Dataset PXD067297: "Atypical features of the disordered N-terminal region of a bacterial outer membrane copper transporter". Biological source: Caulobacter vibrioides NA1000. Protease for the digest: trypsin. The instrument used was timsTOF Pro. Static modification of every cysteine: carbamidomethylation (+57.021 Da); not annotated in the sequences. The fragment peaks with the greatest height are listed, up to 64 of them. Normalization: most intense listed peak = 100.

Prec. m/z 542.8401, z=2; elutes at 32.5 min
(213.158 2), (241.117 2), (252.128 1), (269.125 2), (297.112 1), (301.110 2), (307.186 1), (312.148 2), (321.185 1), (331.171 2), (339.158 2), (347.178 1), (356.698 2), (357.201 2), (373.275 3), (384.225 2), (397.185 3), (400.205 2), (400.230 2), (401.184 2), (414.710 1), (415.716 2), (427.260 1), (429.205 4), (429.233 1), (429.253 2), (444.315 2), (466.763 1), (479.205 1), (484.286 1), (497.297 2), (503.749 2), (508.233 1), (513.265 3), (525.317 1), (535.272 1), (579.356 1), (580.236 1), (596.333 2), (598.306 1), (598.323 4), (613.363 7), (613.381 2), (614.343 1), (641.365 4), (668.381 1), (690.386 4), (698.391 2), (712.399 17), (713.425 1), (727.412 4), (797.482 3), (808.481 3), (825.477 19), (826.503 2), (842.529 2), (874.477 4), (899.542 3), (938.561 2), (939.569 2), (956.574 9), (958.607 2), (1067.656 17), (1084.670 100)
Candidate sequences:
- KGGGEIVALLK (firm, 99%)
Chemical formula: C49H89N13O14; Share of listed intensity explained: 64%; From protein: Malate dehydrogenase (mdh, B8GVT2); Protein's organism: Caulobacter vibrioides; Precursor neutral mass: 1083.666 Da; Residues whose order the peaks leave open: G4-E5, I6-V7
Fragment annotation:
373.275 → y3 +LLK
444.315 → y4 +A
842.529 → y8
899.542 → y9 +G
956.574 → y10 +G
429.205 → b5
641.365 → b7 +IV
321.185 → b7++
712.399 → b8 +A
356.698 → b8++
825.477 → b9 +L
938.561 → b10 +L
939.569 → y10-NH3
613.363 → a7
797.482 → a9
1084.670 → parent
301.110 → internal GGGE